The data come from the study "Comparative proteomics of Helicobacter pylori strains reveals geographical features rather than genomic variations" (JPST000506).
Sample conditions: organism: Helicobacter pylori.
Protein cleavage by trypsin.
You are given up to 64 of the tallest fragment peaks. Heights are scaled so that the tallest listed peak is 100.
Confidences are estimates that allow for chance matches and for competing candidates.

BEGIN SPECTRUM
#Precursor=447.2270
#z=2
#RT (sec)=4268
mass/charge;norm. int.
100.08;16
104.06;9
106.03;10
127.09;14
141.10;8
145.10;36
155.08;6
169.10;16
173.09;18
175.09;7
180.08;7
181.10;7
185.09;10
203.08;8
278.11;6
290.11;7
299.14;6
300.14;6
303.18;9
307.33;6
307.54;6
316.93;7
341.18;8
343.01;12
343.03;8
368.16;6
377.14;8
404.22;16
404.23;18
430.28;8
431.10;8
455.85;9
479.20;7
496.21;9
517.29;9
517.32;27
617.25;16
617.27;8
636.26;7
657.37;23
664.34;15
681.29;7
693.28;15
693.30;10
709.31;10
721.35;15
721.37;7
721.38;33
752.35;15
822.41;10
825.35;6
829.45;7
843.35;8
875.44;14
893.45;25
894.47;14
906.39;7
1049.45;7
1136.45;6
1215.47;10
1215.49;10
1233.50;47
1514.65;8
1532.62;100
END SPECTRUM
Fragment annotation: a(2) = 145.10 | y(4) = 517.32 | prec = 893.45 | y(6)-CH4SO = 657.37 | b(2) = 173.09 | y(3) = 404.23 | y(5) = 664.34 | y(7) = 822.41 | immonium M = 104.06 | y(2) = 303.18 | b(4) = 377.14 | y(6) = 721.37 | b(2)-H2O = 155.08
First choice: ATGM[Oxidation]LTQR 99%
PTMs: oxidation on M4
Molecular formula: C35H64N12O13S
Calculated monoisotopic mass: 892.4437 Da
Share of listed intensity explained: 25%
Protein's organism: Helicobacter pylori